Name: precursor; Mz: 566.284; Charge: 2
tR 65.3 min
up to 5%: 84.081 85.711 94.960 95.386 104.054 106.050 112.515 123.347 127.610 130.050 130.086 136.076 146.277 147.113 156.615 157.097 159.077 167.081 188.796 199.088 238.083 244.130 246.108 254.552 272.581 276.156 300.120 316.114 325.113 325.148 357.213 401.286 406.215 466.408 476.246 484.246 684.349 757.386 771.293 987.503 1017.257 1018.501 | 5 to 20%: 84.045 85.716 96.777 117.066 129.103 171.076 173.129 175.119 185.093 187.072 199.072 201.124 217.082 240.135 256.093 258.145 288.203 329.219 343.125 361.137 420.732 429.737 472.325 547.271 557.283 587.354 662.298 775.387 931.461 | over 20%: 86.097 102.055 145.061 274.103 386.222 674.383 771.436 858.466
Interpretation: SGESPSDALLR, secure, 99%
Calculated monoisotopic mass: 1130.5568 Da
Source protein: Glutamate--cysteine ligase (gshA, Q8X900)
Protein positions: 311-321
Precursor neutral mass: 1130.553 Da
Order not fixed by the main ion series: S1-G2
Assignments: 84.045 -> Imm-E-H2O; 86.097 -> Imm-L/I; 102.055 -> Imm-E; 117.066 -> a2; 145.061 -> b2; 157.097 -> internal SP-CO; 159.077 -> internal GE-CO; 167.081 -> internal SP-H2O; 175.119 -> y1; 185.093 -> internal SP; 187.072 -> internal GE; 199.072 -> internal ES-H2O; 217.082 -> internal ES; 246.108 -> a3; 256.093 -> b3-H2O; 274.103 -> b3; 288.203 -> y2; 300.120 -> internal PSD; 343.125 -> b4-H2O; 361.137 -> b4; 386.222 -> y7 2+; 401.286 -> y3; 420.732 -> y8-H2O 2+; 429.737 -> y8 2+; 472.325 -> y4; 557.283 -> p-H2O 2+; 587.354 -> y5; 674.383 -> y6; 771.436 -> y7; 858.466 -> y8; 987.503 -> y9

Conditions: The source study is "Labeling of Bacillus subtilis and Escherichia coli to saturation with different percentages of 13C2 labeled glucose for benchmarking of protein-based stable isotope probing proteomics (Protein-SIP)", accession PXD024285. Species in the dataset: Escherichia coli and Bacillus subtilis subsp. subtilis 6051-HGW. Conditions of this sample: strain: K12; material: cells; medium: M9 minimal medium with glucose; treatment: glucose-2-13C labeling; dose: 0% 13C2 glucose (natural abundance). The protease here was trypsin. Instrument used: Q Exactive Plus. Fragmentation used: HCD.